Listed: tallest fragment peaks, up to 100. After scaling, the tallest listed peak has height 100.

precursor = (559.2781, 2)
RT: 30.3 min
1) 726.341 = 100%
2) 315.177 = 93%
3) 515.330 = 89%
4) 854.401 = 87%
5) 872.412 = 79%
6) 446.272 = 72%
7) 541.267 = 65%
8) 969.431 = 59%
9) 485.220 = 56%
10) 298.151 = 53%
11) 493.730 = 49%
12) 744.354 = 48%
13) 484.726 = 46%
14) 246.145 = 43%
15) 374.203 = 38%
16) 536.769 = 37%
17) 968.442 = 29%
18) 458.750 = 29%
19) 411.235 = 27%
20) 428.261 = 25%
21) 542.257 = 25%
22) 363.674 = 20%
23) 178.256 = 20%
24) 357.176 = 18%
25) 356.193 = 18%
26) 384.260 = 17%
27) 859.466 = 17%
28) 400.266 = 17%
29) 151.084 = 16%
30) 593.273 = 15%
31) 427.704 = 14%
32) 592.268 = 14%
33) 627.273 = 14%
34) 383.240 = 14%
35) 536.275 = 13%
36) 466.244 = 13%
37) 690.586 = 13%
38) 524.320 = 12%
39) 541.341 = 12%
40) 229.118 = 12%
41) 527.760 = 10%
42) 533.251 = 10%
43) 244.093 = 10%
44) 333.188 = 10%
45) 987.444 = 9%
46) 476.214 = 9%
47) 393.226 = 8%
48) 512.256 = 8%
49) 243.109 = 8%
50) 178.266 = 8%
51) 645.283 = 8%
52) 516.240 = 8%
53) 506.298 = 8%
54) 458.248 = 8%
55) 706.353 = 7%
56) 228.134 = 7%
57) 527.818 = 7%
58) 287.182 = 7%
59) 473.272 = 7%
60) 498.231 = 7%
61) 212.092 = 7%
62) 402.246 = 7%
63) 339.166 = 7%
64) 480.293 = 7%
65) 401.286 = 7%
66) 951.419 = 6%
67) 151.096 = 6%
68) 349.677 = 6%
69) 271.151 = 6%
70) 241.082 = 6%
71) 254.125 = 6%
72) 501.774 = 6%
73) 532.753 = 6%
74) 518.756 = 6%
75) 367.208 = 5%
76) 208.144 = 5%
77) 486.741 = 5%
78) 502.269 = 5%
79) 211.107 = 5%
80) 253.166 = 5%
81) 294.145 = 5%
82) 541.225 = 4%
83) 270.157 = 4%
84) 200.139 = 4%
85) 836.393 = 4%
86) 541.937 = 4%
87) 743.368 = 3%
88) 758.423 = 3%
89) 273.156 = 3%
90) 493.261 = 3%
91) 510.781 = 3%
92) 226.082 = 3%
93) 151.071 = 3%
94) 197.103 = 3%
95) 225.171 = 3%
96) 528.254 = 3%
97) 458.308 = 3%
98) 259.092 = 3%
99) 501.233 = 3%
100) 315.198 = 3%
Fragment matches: y(2) at 246.145; y(3) at 374.203; y(4) at 473.272; y(6) at 758.423; y(7) at 859.466; b(2) at 259.092; b(4) at 516.240; b(5) at 645.283; b(6) at 744.354; b(7) at 872.412; b(8)++ at 493.730; y(2)-H2O at 228.134; y(2)-NH3 at 229.118; y(3)-H2O at 356.193; y(3)-NH3 at 357.176; b(2)-H2O at 241.082; b(4)-H2O at 498.231; b(5)-H2O at 627.273; b(6)-H2O at 726.341; b(6)-H2O++ at 363.674; b(7)-H2O at 854.401; b(7)-H2O++ at 427.704; b(8)-H2O at 968.442; b(8)-NH3 at 969.431; b(8)-H2O++ at 484.726; b(8)-NH3++ at 485.220; internal QN at 243.109
Ranked matches:
1. EETREVQNL, probability 99%
Mods: none; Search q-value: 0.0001; Observed mass: 1116.542 Da; Order not fixed by the main ion series: none

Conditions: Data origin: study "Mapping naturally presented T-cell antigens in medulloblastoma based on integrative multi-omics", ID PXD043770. The origin of the sample is Homo sapiens. Conditions of this sample: material: brain tumor tissue; clinical group: medulloblastoma; extract: HLA class I immunoprecipitation (W6/32). Undigested sample; no protease applied. Acquisition: CID on Orbitrap Fusion Lumos.